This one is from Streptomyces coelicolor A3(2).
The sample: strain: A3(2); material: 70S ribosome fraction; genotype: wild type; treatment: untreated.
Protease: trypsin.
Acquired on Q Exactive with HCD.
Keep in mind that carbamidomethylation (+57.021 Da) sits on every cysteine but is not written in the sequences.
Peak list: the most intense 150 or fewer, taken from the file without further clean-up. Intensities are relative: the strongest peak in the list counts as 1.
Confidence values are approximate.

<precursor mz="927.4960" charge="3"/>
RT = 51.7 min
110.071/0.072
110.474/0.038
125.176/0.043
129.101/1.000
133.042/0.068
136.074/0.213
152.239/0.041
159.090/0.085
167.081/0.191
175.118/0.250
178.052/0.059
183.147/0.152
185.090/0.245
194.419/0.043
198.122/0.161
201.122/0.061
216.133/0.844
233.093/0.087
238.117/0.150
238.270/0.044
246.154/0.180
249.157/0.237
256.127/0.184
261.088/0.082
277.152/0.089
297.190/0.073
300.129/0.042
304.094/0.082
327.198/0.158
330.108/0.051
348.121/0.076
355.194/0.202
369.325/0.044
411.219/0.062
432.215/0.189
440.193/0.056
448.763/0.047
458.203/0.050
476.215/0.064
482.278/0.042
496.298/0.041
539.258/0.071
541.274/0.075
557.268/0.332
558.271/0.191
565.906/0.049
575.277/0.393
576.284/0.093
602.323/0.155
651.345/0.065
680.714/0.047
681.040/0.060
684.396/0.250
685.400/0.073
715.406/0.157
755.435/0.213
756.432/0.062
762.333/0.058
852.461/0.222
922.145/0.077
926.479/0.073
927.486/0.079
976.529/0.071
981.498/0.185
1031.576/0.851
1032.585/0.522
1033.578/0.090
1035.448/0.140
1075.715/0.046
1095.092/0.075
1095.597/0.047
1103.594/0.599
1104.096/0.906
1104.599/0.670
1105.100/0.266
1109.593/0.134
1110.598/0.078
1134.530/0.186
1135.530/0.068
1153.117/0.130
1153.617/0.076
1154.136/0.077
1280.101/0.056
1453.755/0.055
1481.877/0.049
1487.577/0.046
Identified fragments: y1 +R 175.118, y2 +A 246.154, y4 +GE 432.215, y6 +AV 602.323, y7 +I 715.406, y8 +H 852.461, y9 +E 981.498, y10 +K 1109.593, y13 +DTK 1453.755, y20 2+ 1103.594, y21 2+ +V 1153.117, b2 +EM 261.088, b3 +S 348.121, b4 +K 476.215, b5 +V 575.277, y20-NH3 2+ 1095.092, b3-H2O 330.108, b4-H2O 458.203, b5-H2O 557.268, a2 233.093, p 3+ 927.486, internal-PSA-H2O 238.117, internal-PSA 256.127, internal-VPSA 355.194, internal-PSAVW 541.274, H immonium 110.071, W immonium 159.090, b5-H2O 13C 558.271, b5 13C 576.284, y20-NH3 2+ 13C 1095.597, y20 2+ 13C 1104.096, y20 2+ 13C2 1104.599, y20 2+ 13C3 1105.100, y10 13C 1110.598, y21 2+ 13C 1153.617
Call: EMSKVPSAVWIVDTKKEHIAVGEAR, 99%
Modified residues: none
Elemental formula: C123H202N34O37S
Monoisotopic mass: 2779.4691 Da
Error: -1.0 ppm
Matched intensity: 47%
Cleavages seen: 13 of 24
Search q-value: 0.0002
Taxon: Streptomyces coelicolor
Observed mass: 2779.466 Da
Stretches of unproven order: E1-M2, P6-V12, D13-K15, A20-V21, G22-E23